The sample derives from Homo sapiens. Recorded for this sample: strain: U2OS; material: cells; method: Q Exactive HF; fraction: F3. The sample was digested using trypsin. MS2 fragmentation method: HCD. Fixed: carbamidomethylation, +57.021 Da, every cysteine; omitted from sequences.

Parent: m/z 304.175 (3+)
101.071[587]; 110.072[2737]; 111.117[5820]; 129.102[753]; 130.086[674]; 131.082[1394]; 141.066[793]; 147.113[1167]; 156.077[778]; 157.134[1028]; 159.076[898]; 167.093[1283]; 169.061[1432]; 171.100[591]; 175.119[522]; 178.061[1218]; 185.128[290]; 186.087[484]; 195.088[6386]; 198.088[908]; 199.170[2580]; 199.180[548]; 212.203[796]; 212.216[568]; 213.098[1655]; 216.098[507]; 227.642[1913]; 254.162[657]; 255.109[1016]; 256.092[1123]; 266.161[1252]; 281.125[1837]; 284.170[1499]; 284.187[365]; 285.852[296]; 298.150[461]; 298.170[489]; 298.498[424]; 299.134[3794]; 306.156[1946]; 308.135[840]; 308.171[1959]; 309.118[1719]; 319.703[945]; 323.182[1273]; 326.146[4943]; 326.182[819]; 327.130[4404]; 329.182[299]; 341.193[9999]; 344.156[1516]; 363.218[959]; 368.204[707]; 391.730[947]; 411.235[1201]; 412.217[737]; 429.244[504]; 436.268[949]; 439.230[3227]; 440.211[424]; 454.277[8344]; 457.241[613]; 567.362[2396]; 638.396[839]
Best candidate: QGSALIGHK
Reliability: confident
Formula: C39H67N13O12
Explained intensity: 72%
Bonds covered: 8 of 8
From protein: Zinc finger protein 311 (ZNF311, Q5JNZ3)
Position in protein: 594-602
Organism: Homo sapiens
Stretches of unproven order: none
Peak annotations: a1 at 101.071, imm(H) at 110.072, y1-H2O at 129.102, y1-NH3 at 130.086, internal-SA-CO at 131.082, internal-SA-H2O at 141.066, y1 at 147.113, internal-AL-CO at 157.134, internal-SA at 159.076, internal-GH-CO at 167.093, b2-NH3 at 169.061, y3²⁺ at 171.100, internal-AL at 185.128, b2 at 186.087, internal-GH at 195.088, internal-GSA-H2O at 198.088, internal-GSA at 216.098, y4²⁺ at 227.642, b3-H2O at 255.109, b3-NH3 at 256.092, y2-H2O at 266.161, y2 at 284.170, y5²⁺ at 284.187, parent-H2O³⁺ at 298.170, parent-NH3³⁺ at 298.498, internal-IGH at 308.171, y6²⁺ at 319.703, y3-H2O at 323.182, b4-H2O at 326.146, b4-NH3 at 327.130, internal-GSAL at 329.182, y3 at 341.193, b4 at 344.156, y7²⁺ at 363.218, y8²⁺ at 391.730, a5 at 429.244, y4-H2O at 436.268, b5-H2O at 439.230, b5-NH3 at 440.211, y4 at 454.277, b5 at 457.241, y5 at 567.362, y6 at 638.396